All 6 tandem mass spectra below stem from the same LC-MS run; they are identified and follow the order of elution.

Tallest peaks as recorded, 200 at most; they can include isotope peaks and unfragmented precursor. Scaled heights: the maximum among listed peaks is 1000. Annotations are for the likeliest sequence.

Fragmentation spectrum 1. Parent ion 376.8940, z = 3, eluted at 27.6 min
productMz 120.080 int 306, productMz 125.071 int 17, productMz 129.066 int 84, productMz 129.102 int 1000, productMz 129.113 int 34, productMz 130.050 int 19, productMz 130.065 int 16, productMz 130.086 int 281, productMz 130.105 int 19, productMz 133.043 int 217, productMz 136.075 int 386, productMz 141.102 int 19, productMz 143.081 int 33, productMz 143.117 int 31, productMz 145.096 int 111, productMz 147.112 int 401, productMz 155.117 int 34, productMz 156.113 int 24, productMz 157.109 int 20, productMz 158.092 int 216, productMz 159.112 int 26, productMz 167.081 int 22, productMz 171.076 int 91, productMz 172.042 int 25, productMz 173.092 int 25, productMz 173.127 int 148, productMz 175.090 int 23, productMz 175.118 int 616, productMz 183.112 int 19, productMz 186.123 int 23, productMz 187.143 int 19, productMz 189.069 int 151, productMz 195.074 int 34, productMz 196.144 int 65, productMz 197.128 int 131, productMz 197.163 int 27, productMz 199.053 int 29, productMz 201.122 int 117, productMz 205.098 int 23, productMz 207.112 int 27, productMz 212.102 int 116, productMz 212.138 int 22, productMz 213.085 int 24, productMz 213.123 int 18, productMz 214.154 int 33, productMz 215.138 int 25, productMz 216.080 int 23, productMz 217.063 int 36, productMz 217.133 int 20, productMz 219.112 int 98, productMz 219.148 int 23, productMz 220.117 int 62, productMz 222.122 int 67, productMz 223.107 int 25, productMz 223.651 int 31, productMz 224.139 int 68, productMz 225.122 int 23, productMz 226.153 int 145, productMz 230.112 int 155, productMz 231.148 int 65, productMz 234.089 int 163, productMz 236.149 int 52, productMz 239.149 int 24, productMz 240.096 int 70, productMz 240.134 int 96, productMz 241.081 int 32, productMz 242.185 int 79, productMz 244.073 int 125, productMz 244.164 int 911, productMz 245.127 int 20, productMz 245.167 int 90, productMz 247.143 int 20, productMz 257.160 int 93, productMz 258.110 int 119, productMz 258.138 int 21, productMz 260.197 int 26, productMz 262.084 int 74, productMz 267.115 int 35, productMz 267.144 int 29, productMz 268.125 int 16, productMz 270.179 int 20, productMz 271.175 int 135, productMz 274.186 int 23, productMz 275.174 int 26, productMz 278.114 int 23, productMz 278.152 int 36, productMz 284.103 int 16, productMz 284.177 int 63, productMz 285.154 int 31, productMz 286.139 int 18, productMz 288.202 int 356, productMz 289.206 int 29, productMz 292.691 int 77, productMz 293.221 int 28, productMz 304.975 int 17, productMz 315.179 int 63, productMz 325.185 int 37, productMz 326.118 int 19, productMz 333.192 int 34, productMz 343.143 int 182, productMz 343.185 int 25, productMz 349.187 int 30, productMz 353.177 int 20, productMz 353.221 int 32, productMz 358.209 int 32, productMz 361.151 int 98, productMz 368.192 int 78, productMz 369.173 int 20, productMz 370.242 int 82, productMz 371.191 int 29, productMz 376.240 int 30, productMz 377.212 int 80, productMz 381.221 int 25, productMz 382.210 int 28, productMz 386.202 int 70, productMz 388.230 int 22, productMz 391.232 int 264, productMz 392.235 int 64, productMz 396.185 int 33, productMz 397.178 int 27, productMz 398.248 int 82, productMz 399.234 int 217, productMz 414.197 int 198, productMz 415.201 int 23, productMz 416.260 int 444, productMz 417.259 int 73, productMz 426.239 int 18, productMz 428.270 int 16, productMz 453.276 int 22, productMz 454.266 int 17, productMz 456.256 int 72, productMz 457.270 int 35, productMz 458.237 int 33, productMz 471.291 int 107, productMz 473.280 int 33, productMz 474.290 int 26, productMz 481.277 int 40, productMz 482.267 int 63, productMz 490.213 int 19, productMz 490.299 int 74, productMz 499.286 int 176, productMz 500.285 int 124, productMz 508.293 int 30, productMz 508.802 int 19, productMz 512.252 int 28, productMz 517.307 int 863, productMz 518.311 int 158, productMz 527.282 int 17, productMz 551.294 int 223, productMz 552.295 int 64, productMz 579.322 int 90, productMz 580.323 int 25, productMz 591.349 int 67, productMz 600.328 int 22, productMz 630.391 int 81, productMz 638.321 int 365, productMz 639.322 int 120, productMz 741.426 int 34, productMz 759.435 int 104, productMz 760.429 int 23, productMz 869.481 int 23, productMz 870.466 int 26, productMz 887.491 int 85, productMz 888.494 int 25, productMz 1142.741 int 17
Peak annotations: imm(R) = 129.113, y1-H2O = 157.109, y1-NH3 = 158.092, y1 = 175.118, b2 = 242.185, y2-NH3 = 271.175, y2 = 288.202, y2 M+1 = 289.206, b3-NH3 = 353.221, KQE-H2O internal = 368.192, b3 = 370.242, QEI internal = 371.191, KQE internal = 386.202, y3-H2O = 398.248, y3-NH3 = 399.234, y3 = 416.260, y3 M+1 = 417.259, a4 = 471.291, b4-H2O = 481.277, b4 = 499.286, b4 M+1 = 500.285, y8++ = 508.293, y4 = 517.307, y4 M+1 = 518.311, y5 = 630.391, y6-H2O = 741.426, y6 = 759.435, y7-H2O = 869.481, y7-NH3 = 870.466, y7 = 887.491, y7 M+1 = 888.494
Suggested sequence: IKQEITQLR, probability 0.99
Modifications: none | Explained intensity: 30% | Protein match: Serine/threonine-protein kinase 31 (Stk31, Q99MW1) | Taxon: Mus musculus | Precursor neutral mass: 1127.660 Da

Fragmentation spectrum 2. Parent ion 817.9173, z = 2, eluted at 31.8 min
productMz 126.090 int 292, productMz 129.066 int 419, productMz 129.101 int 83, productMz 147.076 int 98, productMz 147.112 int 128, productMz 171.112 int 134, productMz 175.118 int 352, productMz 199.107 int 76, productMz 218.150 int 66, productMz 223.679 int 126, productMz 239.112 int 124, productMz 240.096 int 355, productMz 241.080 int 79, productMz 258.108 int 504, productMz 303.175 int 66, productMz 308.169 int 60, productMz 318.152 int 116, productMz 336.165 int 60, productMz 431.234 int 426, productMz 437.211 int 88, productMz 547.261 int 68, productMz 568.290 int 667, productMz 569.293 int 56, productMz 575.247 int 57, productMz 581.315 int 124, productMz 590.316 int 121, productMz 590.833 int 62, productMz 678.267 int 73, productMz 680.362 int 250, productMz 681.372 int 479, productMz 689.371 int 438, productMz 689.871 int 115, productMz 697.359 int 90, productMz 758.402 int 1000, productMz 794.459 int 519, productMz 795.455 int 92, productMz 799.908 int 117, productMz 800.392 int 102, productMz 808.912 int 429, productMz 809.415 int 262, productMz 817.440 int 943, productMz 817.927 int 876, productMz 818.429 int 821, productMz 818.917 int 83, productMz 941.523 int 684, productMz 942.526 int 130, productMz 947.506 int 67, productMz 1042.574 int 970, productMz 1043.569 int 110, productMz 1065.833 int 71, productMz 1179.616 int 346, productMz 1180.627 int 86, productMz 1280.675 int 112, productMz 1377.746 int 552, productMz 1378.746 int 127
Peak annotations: GA internal = 129.066, PT-CO internal = 171.112, y1 = 175.118, PT internal = 199.107, TH internal = 239.112, b2-H2O = 240.096, b2-NH3 = 241.080, b2 = 258.108, y2 = 303.175, IHG internal = 308.169, PTH-H2O internal = 318.152, PTH internal = 336.165, y4 = 431.234, PTHT internal = 437.211, y5 = 568.290, y5 M+1 = 569.293, b5-H2O = 575.247, y10-H2O++ = 581.315, y10++ = 590.316, y12-H2O++ = 680.362, y6 = 681.372, y12++ = 689.371, y12++ M+1 = 689.871, PTHTFL internal = 697.359, y7 = 794.459, y7 M+1 = 795.455, parent-H2O++ = 808.912, parent-H2O++ M+1 = 809.415, y8 = 941.523, y8 M+1 = 942.526, y9 = 1042.574, y9 M+1 = 1043.569, y10 = 1179.616, y10 M+1 = 1180.627, y11 = 1280.675, y12 = 1377.746, y12 M+1 = 1378.746
Suggested sequence: EQPTHTFLIHGAQR, probability 0.99
Modifications: none | Explained intensity: 66% | Precursor neutral mass: 1633.820 Da

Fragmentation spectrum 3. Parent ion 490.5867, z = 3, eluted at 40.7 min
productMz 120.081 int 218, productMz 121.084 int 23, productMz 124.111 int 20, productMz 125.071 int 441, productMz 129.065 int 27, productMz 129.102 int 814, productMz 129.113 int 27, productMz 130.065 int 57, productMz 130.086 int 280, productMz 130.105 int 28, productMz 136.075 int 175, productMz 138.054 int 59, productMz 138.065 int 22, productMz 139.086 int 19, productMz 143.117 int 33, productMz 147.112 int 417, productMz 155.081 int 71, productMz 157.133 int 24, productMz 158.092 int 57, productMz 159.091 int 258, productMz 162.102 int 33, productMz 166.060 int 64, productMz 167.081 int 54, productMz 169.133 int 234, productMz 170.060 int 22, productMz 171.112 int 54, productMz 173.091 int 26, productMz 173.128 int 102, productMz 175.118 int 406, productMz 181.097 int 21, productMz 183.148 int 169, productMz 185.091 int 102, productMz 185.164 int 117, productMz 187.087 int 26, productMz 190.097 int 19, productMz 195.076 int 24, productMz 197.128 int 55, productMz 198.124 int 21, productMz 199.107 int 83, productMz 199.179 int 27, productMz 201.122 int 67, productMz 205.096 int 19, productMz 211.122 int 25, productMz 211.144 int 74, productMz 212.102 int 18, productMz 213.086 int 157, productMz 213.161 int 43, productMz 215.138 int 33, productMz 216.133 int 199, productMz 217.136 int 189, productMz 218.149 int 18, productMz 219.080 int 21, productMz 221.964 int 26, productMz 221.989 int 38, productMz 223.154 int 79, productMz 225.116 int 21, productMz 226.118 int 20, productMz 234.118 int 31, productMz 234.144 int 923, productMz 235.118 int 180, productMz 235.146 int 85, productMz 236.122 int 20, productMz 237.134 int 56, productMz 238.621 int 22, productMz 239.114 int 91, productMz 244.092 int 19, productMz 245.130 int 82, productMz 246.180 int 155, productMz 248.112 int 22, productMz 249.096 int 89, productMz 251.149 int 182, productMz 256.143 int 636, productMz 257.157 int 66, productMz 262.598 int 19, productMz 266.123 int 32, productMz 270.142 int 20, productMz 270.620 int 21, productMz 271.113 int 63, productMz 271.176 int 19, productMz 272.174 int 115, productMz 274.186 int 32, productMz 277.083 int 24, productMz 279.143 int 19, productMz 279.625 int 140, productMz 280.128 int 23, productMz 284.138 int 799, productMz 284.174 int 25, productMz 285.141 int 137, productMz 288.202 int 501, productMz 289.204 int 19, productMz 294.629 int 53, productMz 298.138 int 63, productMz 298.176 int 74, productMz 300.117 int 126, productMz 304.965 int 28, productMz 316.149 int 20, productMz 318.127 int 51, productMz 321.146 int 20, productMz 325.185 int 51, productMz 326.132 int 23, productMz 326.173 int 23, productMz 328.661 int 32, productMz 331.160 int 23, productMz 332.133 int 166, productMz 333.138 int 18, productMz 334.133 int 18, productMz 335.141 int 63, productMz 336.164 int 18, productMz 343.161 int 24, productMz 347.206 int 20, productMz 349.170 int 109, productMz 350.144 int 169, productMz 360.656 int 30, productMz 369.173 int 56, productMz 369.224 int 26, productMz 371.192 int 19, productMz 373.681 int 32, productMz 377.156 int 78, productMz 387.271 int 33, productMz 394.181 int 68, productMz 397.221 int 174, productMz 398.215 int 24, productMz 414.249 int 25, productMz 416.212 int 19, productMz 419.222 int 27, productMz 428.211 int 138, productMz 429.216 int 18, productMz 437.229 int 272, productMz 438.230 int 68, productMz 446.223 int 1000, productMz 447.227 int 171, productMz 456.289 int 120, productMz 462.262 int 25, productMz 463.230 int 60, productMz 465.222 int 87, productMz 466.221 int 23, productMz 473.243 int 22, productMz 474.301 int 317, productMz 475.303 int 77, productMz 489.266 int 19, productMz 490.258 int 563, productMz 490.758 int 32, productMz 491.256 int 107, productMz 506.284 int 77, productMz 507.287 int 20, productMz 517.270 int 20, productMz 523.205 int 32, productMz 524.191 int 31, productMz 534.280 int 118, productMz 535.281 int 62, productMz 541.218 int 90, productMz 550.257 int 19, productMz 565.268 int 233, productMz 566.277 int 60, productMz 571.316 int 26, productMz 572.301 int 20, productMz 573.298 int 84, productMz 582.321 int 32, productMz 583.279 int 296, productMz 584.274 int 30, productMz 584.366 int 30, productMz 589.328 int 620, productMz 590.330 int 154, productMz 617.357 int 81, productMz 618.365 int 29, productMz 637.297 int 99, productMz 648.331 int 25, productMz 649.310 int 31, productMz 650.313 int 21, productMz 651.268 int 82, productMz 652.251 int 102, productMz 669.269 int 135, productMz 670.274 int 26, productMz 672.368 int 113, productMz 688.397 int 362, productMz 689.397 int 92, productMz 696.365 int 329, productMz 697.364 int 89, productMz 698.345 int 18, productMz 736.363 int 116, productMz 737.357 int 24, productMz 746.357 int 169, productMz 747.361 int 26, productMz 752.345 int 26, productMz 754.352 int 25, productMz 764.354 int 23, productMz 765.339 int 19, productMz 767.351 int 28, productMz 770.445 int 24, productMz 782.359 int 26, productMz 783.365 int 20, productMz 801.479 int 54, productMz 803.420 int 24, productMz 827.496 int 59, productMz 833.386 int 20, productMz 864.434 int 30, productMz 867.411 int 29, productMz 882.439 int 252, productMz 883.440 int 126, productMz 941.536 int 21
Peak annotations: imm(R) = 129.113, y1-NH3 = 158.092, y1 = 175.118, b2-H2O = 248.112, b2-NH3 = 249.096, y2-NH3 = 257.157, b4-NH3++ = 262.598, b2 = 266.123, b4++ = 271.113, y2 = 274.186, b5-H2O++ = 326.132, b5++ = 335.141, b3-NH3 = 377.156, y3 = 387.271, b3 = 394.181, y4-H2O = 456.289, y4 = 474.301, y4 M+1 = 475.303, b4-H2O = 523.205, b4-NH3 = 524.191, b4 = 541.218, y5-H2O = 571.316, y5-NH3 = 572.301, y5 = 589.328, y5 M+1 = 590.330, b5-H2O = 651.268, b5-NH3 = 652.251, b5 = 669.269, b5 M+1 = 670.274, y6 = 688.397, y6 M+1 = 689.397, b6-H2O = 764.354, b6-NH3 = 765.339, b6 = 782.359, b6 M+1 = 783.365, y7 = 801.479
Suggested sequence: QHQM[+15.9949]QLVDSIVR, probability 0.99
Modifications: oxidation on M4 | Explained intensity: 17% | Protein match: Nucleoprotein TPR (Tpr, F6ZDS4) | Taxon: Mus musculus | Precursor neutral mass: 1468.738 Da

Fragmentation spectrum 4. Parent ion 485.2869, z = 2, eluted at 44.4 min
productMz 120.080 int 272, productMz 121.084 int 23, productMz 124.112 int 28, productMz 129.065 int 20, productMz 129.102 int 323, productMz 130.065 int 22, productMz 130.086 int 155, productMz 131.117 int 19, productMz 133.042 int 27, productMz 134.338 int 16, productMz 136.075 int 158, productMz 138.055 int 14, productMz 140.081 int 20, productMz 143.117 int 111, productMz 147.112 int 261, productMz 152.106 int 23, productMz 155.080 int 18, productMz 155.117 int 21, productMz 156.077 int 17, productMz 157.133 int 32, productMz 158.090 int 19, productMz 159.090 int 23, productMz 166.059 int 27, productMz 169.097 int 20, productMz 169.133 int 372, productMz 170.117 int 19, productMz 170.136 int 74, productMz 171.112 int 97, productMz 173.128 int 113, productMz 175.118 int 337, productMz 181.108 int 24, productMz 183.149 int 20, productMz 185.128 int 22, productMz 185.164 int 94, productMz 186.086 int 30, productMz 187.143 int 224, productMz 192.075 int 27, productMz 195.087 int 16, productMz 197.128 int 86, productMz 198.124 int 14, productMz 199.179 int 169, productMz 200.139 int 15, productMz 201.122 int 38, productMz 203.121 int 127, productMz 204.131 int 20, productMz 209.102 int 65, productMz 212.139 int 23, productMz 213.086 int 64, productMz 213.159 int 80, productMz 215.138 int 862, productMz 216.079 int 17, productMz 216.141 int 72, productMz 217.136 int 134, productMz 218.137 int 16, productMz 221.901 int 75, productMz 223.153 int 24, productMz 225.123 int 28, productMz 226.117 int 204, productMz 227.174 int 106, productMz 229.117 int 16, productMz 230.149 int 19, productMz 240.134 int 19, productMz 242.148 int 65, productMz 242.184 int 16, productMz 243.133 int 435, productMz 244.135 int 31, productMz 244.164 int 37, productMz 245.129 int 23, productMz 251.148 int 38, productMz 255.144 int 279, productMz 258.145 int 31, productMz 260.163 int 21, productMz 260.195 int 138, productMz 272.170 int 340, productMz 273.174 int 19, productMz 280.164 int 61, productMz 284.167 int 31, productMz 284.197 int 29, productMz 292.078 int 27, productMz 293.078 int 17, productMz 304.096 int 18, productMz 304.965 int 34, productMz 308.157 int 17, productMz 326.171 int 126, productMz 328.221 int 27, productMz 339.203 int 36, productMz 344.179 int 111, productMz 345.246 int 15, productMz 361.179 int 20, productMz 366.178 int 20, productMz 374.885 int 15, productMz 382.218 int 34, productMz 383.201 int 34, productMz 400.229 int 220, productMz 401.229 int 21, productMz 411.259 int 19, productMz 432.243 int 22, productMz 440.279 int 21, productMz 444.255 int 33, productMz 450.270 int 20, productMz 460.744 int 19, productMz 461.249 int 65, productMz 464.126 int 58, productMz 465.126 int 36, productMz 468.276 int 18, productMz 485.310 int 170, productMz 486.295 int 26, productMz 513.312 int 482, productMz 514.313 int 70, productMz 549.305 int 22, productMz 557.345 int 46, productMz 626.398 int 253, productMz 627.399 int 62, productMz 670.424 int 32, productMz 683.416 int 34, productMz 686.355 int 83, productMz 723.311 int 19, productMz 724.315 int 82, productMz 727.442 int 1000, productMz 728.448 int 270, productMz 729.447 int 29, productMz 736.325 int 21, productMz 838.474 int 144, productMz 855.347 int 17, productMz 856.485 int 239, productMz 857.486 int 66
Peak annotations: y1-NH3 = 158.090, y1 = 175.118, QP-CO internal = 198.124, LL-CO internal = 199.179, a2 = 215.138, a2 M+1 = 216.141, b2-H2O = 225.123, QP internal = 226.117, LL internal = 227.174, LQ internal = 242.148, b2 = 243.133, b2 M+1 = 244.135, y2-NH3 = 255.144, y2 = 272.170, y2 M+1 = 273.174, b3-H2O = 326.171, TLL internal = 328.221, LQP internal = 339.203, b3 = 344.179, y3-H2O = 382.218, y3-NH3 = 383.201, y3 = 400.229, y3 M+1 = 401.229, y4 = 513.312, y4 M+1 = 514.313, y5 = 626.398, y5 M+1 = 627.399, y6 = 727.442, y6 M+1 = 728.448, y6 M+2 = 729.447, y7-H2O = 838.474, y7 = 856.485, y7 M+1 = 857.486
Suggested sequence: LETLLQPR, probability 0.99
Modifications: none | Explained intensity: 55% | Protein match: Bromodomain-containing protein 1 (Brd1, G5E8P1) | Taxon: Mus musculus | Precursor neutral mass: 968.559 Da

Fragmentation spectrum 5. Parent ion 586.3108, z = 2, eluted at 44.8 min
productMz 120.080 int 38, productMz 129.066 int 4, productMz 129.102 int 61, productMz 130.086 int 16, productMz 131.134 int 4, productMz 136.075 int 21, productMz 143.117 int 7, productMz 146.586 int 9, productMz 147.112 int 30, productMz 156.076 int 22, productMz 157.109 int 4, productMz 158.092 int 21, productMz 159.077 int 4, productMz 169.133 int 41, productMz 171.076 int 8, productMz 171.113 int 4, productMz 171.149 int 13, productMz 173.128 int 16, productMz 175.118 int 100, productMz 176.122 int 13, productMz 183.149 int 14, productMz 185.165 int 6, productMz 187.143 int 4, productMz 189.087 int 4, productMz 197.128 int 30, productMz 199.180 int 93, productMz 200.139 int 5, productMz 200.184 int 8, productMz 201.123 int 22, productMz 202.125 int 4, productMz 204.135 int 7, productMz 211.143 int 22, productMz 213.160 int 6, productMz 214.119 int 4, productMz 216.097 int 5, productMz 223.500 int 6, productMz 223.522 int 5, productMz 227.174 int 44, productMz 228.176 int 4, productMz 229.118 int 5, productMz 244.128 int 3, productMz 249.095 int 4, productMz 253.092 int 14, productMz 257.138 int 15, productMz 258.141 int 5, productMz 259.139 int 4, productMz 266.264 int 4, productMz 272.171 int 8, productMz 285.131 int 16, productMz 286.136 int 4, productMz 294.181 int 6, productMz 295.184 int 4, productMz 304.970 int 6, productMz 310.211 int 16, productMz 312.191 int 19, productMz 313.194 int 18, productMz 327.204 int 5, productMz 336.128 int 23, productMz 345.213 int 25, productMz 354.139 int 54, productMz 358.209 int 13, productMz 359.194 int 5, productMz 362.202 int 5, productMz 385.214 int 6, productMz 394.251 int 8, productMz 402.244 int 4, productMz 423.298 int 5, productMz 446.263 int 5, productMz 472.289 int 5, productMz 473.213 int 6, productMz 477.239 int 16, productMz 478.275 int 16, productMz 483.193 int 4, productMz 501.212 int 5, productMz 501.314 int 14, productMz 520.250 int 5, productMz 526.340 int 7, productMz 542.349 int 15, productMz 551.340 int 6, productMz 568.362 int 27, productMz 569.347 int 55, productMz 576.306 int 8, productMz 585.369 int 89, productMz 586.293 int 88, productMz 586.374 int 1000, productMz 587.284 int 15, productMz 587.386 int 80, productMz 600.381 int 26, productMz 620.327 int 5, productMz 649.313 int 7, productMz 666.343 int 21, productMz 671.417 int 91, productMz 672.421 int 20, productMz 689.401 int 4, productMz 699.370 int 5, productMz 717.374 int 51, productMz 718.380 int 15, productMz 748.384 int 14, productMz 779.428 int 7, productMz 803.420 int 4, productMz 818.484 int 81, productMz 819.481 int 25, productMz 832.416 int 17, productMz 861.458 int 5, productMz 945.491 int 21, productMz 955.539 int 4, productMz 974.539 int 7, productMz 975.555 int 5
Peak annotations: imm(F) = 120.080, y1-H2O = 157.109, y1-NH3 = 158.092, y1 = 175.118, y1 M+1 = 176.122, a2 = 189.087, b3-H2O = 336.128, b3 = 354.139, y3-NH3 = 385.214, y3 = 402.244, a4 = 473.213, y8++ = 478.275, b4-H2O = 483.193, b4 = 501.212, y4 = 501.314, y5 = 600.381, y6 = 671.417, y6 M+1 = 672.421, y7 = 818.484, y7 M+1 = 819.481, y8 = 955.539
Suggested sequence: TDHFAVVNLR, probability 0.99
Modifications: none | Explained intensity: 19% | Protein match: Fanconi anemia group I protein homolog (Fanci, Q8K368) | Taxon: Mus musculus | Precursor neutral mass: 1170.607 Da

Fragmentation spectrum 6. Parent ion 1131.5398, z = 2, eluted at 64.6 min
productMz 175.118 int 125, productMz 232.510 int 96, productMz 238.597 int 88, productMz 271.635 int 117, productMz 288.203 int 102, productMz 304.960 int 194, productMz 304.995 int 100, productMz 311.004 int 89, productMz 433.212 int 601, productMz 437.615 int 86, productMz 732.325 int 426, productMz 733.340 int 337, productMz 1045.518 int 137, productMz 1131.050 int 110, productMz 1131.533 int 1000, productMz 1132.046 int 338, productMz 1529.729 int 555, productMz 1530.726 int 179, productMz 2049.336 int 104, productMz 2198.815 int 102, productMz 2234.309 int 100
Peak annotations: y1 = 175.118, y4 = 433.212, y7 = 732.325, b7 = 733.340, y10 = 1045.518, parent++ = 1131.533, y14 = 1529.729, y14 M+1 = 1530.726
Suggested sequence: KGPSSEFPQMQLSLPSDGSNR, probability 0.90
Modifications: none | Explained intensity: 67% | Protein match: DNA replication ATP-dependent helicase/nuclease DNA2 (Dna2, Q6ZQJ5) | Taxon: Mus musculus | Precursor neutral mass: 2261.065 Da

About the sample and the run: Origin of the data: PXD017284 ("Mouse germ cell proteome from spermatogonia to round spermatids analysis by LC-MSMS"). Source species: Mus musculus. Recorded for this sample: material: male germ cells; fraction: fraction 3. Proteolytic enzyme: trypsin. Fragmentation: HCD; instrument: Q Exactive HF.